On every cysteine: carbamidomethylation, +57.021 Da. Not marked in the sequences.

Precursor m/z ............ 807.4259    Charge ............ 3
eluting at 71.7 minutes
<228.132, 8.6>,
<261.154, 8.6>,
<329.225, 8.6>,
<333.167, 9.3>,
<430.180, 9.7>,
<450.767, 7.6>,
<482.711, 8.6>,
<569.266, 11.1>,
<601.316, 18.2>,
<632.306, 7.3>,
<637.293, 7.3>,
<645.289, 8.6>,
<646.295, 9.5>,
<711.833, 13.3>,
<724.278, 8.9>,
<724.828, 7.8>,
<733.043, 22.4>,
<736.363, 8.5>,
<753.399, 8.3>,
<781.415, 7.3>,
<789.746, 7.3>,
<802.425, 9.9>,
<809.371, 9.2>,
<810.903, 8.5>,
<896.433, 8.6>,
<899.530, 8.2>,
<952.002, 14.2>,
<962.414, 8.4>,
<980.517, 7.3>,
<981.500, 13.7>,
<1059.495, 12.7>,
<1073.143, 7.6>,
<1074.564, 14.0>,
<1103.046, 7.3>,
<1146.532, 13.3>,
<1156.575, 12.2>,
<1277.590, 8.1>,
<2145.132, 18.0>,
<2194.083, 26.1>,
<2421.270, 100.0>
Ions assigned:
y5	601.316
y8 +GIK	899.530
y17^2+	980.517
y19 +FS	2194.083
b12^2+	711.833
b19	2145.132
Sequences that fit:
#1 ILFSPDKTDEFEVGIKPLDEK | 0.90
Modified residues: none
Formula: C111H174N24O36
Precursor mass error: +1.5 ppm
Bonds covered: 6 of 20
Precursor neutral mass: 2419.256 Da
Order not shown by the fragments: F3-S4, P5-E12, G14-K16, P17-D19, E20-K21

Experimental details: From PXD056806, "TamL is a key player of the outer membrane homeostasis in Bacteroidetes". Taxonomy: Flavobacterium johnsoniae. Sample details: medium: CYE medium. Digested with trypsin. The mass spectrometer used for acquisition was timsTOF Pro.